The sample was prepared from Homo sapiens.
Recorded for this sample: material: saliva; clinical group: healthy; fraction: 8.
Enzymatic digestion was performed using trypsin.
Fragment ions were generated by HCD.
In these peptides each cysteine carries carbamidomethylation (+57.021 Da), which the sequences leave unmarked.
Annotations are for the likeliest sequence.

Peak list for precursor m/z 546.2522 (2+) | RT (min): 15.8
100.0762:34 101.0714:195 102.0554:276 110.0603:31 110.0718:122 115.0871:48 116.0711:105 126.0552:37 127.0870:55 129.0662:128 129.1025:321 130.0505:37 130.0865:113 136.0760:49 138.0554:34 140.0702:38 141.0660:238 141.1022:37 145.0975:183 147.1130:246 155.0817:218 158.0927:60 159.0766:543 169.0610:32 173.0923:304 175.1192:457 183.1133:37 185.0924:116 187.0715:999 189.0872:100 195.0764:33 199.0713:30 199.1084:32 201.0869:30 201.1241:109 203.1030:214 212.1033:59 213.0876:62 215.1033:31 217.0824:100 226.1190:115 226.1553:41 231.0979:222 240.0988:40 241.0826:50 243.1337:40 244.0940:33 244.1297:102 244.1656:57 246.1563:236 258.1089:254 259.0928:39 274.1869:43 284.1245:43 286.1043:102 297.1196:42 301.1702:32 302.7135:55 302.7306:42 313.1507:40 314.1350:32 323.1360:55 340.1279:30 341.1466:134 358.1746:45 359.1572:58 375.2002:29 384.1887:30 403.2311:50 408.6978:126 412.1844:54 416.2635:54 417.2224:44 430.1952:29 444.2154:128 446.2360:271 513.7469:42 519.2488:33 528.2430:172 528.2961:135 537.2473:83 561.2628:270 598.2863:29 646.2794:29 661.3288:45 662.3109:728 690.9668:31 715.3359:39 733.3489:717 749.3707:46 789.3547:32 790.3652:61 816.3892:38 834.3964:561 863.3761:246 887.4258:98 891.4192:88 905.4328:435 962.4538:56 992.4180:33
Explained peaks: {"y1 +R": 175.1192, "y2 +A": 246.1563, "y3 +E": 375.2002, "y4 +A": 446.2360, "y5 +D": 561.2628, "y6 +T": 662.3109, "y7 +A": 733.3489, "y8 +T": 834.3964, "y9 +A": 905.4328, "b2 +GE": 187.0715, "b3 +A": 258.1089, "b4 +T": 359.1572, "b5 +A": 430.1952, "y1-NH3": 158.0927, "y3-NH3": 358.1746, "y7-H2O": 715.3359, "y8-H2O": 816.3892, "y8-H2O²⁺": 408.6978, "y9-H2O": 887.4258, "y9-H2O²⁺": 444.2154, "b2-H2O": 169.0610, "b3-H2O": 240.0988, "b4-H2O": 341.1466, "b5-H2O": 412.1844, "a2": 159.0766, "prec-H2O²⁺": 537.2473, "AT-CO internal": 145.0975, "AT-H2O internal": 155.0817, "AT internal": 173.0923, "TD-CO internal": 189.0872, "TD-H2O internal": 199.0713, "EA internal": 201.0869, "TD internal": 217.0824, "ATA-H2O internal": 226.1190, "ATA internal": 244.1297, "immonium E": 102.0554}
Suggested sequence: GEATATDAEAR (firm)
Modified residues: none | Formula: C42H70N14O20 | Precursor error: +0.7 ppm | Backbone bonds with an ion: 9 of 10 | Species: Homo sapiens | Precursor neutral mass: 1090.490 Da